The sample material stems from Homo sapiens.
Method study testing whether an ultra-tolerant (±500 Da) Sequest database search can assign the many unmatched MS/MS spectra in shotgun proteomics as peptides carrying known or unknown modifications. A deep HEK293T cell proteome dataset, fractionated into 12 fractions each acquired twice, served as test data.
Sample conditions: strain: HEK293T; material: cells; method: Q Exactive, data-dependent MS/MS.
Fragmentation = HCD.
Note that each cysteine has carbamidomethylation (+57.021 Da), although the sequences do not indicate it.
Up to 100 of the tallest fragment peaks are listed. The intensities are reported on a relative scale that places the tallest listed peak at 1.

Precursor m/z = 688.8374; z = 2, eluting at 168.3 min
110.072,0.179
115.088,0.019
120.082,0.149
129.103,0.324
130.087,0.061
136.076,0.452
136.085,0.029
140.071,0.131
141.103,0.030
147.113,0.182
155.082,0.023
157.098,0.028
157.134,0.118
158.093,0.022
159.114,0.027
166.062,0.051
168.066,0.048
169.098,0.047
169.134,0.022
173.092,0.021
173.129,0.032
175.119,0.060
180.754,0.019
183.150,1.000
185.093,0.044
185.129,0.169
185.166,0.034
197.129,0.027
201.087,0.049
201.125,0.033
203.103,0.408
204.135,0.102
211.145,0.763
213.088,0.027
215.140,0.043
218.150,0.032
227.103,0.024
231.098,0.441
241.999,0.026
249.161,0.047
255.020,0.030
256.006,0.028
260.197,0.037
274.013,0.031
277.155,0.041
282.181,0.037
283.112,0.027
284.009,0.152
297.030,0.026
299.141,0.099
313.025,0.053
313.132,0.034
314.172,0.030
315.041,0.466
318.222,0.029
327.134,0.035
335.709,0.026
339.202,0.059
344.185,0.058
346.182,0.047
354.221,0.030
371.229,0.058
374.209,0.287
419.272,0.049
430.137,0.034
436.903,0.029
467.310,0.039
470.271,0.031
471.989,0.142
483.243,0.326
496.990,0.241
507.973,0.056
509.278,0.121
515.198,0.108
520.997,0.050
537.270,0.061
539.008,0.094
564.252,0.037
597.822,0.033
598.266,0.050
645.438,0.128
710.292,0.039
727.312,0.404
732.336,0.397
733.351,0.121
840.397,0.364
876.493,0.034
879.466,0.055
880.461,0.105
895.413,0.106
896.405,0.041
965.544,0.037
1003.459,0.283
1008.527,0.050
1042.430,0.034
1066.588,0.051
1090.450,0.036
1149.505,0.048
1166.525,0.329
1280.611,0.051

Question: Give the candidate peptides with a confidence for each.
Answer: PLYYIEDHNGR
Confidence: 0.99

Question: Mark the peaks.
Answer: H immonium = 110.072, Y immonium = 136.076, y1-NH3 = 158.093, y1 = 175.119, a2 = 183.150, b2 = 211.145, internal LY-CO = 249.161, internal LY = 277.155, internal YY-CO = 299.141, internal YY = 327.134, y3 = 346.182, b3 = 374.209, y4 = 483.243, a4 = 509.278, b4 = 537.270, y5 = 598.266, y6-NH3 = 710.292, y6 = 727.312, y7 = 840.397, y8 = 1003.459, y9-NH3 = 1149.505, y9 = 1166.525